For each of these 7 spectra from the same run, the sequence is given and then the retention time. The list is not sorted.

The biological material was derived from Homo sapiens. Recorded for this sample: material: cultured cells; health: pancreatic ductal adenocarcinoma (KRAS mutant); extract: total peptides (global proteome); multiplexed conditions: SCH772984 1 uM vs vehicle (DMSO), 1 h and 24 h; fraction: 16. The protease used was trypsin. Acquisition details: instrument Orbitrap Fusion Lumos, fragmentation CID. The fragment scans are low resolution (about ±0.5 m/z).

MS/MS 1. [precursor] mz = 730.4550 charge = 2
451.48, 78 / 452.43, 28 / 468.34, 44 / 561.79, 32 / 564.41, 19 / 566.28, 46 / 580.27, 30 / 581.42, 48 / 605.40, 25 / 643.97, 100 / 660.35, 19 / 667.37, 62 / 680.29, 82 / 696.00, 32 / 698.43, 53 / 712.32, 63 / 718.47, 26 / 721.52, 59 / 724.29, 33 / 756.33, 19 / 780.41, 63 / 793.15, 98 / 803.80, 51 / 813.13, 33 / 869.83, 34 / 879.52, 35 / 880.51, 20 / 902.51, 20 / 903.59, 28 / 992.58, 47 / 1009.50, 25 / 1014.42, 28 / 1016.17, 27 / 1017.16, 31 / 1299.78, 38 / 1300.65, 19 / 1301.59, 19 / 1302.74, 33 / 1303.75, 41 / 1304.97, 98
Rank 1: (+304.21)-YLVISEK(+304.21) (99%)
What each peak is: y1 (451.48), y1 iso1 (452.43), b1 (468.34), y2 (580.27), b2 (581.42), y3 (667.37), b3 (680.29), p-H2O²⁺ (721.52), y4 (780.41), y5 (879.52), y6 (992.58), b6 (1009.50)
Eluted at 72.4 min

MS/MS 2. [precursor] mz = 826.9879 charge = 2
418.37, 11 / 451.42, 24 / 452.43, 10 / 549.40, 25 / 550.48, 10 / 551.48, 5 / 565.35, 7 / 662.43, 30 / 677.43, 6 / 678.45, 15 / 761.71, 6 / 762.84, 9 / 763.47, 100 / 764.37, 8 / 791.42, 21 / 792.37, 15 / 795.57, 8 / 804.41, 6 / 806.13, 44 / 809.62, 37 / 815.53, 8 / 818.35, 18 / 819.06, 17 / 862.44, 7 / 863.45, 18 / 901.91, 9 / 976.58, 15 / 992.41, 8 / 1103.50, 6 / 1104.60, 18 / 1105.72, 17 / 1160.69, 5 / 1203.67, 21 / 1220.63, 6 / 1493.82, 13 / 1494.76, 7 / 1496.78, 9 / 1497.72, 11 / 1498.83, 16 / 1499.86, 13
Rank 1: (+304.21)-EDLEALQVK(+304.21) (99%)
What each peak is: y1 (451.42), b2 (549.40), b3 (662.43), y3 (678.45), a4 (763.47), b4 or y4 (791.42), p-H2O²⁺ (818.35), b5 (862.44), b7 (1103.50), y7 (1104.60)
Eluted at 72.8 min

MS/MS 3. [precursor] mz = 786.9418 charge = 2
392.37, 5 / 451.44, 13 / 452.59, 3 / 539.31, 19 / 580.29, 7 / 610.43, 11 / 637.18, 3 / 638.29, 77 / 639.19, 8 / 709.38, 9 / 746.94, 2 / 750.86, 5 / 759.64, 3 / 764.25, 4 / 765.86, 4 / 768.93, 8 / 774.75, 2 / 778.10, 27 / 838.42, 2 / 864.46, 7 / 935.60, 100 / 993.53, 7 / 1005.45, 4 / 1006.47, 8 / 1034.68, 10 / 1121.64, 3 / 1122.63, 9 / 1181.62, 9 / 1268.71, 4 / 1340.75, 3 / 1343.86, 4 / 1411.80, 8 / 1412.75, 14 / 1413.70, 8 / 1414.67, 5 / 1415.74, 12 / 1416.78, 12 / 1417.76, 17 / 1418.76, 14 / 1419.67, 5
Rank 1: (+304.21)-SFVPEEEK(+304.21) (99%)
What each peak is: b1 (392.37), y1 (451.44), y1 iso1 (452.59), b2 (539.31), y2 (580.29), a3 (610.43), b3 (638.29), b3 iso1 (639.19), y3 (709.38), p-H2O²⁺ (778.10), y4 (838.42), b5 (864.46), y5 (935.60), b6 (993.53), y6 (1034.68), b7 (1122.63), y7 (1181.62)
Eluted at 55.4 min

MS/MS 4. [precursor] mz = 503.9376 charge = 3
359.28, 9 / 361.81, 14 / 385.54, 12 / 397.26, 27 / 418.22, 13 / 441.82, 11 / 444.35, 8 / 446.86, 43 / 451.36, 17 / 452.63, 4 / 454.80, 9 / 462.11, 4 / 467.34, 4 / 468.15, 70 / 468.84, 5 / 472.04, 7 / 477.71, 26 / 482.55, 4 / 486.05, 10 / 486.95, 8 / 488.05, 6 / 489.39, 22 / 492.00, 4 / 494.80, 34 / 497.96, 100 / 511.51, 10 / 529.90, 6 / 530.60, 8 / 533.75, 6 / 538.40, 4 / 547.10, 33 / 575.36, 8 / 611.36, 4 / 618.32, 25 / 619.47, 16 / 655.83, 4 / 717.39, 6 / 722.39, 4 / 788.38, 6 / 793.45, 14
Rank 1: (+304.21)-GNVFAVEAENR (99%)
What each peak is: y6²⁺ (359.28), b5²⁺ (397.26), y3 (418.22), b6²⁺ (446.86), y8²⁺ (468.15), y4 (489.39), p-H2O³⁺ (497.96), b7²⁺ (511.51), b8²⁺ (547.10), b3 (575.36), b9²⁺ (611.36), y5 (618.32), y6 (717.39), b4 (722.39), y7 (788.38), b5 (793.45)
Eluted at 51.9 min

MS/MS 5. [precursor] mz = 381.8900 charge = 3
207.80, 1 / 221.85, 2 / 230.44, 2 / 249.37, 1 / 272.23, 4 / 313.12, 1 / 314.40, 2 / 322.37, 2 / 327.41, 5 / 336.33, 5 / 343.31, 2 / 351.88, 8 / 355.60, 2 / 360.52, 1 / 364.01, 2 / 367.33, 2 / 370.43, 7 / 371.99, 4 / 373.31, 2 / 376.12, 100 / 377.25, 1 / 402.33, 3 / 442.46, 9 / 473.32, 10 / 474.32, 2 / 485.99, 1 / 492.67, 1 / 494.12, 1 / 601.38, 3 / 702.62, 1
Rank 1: (+304.21)-HTQALNR (90%)
What each peak is: b1²⁺ (221.85), b3²⁺ (336.33), y6²⁺ (351.88), b4²⁺ (371.99), p-H2O³⁺ (376.12), y3 (402.33), b1 (442.46), y4 (473.32), y4 iso1 (474.32), y5 (601.38)
Eluted at 7.4 min

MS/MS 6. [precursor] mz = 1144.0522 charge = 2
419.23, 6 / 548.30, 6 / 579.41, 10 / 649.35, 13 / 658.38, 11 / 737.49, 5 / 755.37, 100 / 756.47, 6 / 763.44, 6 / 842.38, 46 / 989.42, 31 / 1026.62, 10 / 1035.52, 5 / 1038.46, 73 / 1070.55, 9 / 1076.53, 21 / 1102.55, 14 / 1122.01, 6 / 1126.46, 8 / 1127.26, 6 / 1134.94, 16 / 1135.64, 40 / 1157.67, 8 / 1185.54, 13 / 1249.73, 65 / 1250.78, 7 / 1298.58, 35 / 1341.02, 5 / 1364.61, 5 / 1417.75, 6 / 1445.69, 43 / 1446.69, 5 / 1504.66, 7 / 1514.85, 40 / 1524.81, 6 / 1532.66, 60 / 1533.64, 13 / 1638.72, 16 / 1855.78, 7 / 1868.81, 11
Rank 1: (+304.21)-NTENC(+57.02)DFLFSPPEVTGR (99%)
What each peak is: b1 (419.23), b3 (649.35), y6 (658.38), y7-H2O (737.49), y7 (755.37), y7 iso1 (756.47), b4 (763.44), y8 (842.38), y9 (989.42), b6 (1038.46), y10 (1102.55), p-H2O²⁺ (1134.94), b7 (1185.54), y11 (1249.73), y11 iso1 (1250.78), b8 (1298.58), y12 (1364.61), a9 (1417.75), b9 (1445.69), b9 iso1 (1446.69), a10 (1504.66), y13 (1524.81), b10 (1532.66), b10 iso1 (1533.64), y14 (1638.72), b13 (1855.78), y16 (1868.81)
Eluted at 89.9 min

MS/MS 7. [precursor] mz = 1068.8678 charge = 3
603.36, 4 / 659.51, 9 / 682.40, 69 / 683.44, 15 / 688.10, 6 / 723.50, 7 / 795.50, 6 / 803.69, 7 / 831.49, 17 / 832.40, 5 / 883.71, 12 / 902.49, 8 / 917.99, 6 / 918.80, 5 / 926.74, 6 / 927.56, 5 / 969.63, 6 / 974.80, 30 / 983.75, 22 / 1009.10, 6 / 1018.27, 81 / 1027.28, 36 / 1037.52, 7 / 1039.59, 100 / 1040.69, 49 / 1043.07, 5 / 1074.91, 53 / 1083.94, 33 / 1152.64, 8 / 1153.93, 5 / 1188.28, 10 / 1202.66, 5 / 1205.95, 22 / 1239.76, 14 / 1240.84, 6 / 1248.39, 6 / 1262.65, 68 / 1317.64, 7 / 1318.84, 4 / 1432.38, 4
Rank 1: (+304.21)-QGLLDAYHDGAC(+57.02)C(+57.02)SLSIPFIPQNPAR (99%)
What each peak is: b3 (603.36), b9²⁺ (659.51), y6 (682.40), y6 iso1 (683.44), b11²⁺ (723.50), y7 (795.50), b5 (831.49), b5 iso1 (832.40), b13²⁺ (883.71), b6 (902.49), b14-H2O²⁺ (917.99), b15-H2O²⁺ or b15-NH3²⁺ (974.80), b15²⁺ (983.75), b16-H2O²⁺ (1018.27), b16²⁺ (1027.28), y9 (1039.59), y9 iso1 (1040.69), b17²⁺ (1083.94), y10 (1152.64), b8 (1202.66), b19²⁺ (1205.95), y11 (1239.76), y11 iso1 (1240.84), b9 (1317.64)
Eluted at 104.8 min